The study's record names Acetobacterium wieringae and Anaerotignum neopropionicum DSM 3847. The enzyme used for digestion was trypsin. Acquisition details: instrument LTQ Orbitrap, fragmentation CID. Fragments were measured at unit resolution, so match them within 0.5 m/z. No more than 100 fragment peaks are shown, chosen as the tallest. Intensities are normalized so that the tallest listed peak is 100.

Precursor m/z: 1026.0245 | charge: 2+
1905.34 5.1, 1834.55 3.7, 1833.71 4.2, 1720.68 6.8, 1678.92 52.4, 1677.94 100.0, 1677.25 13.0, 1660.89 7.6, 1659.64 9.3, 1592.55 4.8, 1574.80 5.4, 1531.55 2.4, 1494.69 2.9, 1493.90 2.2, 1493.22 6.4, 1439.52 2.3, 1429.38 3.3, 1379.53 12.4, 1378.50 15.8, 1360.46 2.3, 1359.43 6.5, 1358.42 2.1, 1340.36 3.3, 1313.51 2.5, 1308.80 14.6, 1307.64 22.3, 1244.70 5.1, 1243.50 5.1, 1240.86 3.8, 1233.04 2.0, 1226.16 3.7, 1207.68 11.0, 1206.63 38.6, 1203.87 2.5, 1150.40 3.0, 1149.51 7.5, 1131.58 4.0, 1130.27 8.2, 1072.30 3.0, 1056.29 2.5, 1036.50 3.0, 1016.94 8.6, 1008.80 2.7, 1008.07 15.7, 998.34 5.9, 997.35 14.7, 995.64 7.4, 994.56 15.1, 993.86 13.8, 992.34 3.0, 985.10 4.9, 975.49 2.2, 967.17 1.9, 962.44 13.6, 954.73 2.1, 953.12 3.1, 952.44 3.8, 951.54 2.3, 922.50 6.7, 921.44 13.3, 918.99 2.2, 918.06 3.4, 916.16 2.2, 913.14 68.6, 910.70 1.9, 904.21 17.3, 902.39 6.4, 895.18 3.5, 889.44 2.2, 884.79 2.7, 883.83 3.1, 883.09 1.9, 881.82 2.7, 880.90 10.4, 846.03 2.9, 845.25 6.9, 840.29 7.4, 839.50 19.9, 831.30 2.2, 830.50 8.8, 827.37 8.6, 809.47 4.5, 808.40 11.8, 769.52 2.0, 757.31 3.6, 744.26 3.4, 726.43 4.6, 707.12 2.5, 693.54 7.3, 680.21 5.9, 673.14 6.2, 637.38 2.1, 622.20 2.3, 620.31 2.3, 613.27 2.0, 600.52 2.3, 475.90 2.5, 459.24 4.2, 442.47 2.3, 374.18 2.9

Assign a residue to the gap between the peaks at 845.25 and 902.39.
Observed 57.14, residue mass 57.02, matched to glycine (G).

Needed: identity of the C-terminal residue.
Residue: lysine (K).

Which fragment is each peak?
459.24 [y4], 808.40 [y7 +DAY], 921.44 [y8 +I], 1036.50 [y9 +D], 1149.51 [y10 +L], 1206.63 [y11 +G], 1307.64 [y12 +T], 1378.50 [y13 +A], 1677.94 [y16 +PSD], 839.50 [y16++], 913.14 [y17++ +M[Oxidation]], 374.18 [b3 +LLM[Oxidation]], 673.14 [b6 +PSD], 744.26 [b7 +A], 845.25 [b8 +T], 902.39 [b9 +G], 1243.50 [b12 +LDI], 1720.68 [b16], 1833.71 [b17 +L], 1131.58 [y10-H2O], 830.50 [y16-H2O++], 726.43 [b7-H2O], 827.37 [b8-H2O], 997.35 [b10-H2O], 1574.80 [b15-H2O], 1016.94 [precursor-H2O++], 809.47 [y7 isotope], 922.50 [y8 isotope], 998.34 [b10-H2O isotope], 1150.40 [y10 isotope], 1207.68 [y11 isotope], 1308.80 [y12 isotope], 1379.53 [y13 isotope], 1678.92 [y16 isotope], 1834.55 [b17 isotope]

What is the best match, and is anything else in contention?
LLM[Oxidation]PSDATGLDIDAYQLAK (secure)

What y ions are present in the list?
y4, y7, y8, y9, y10, y11, y12, y13, y16 and y17.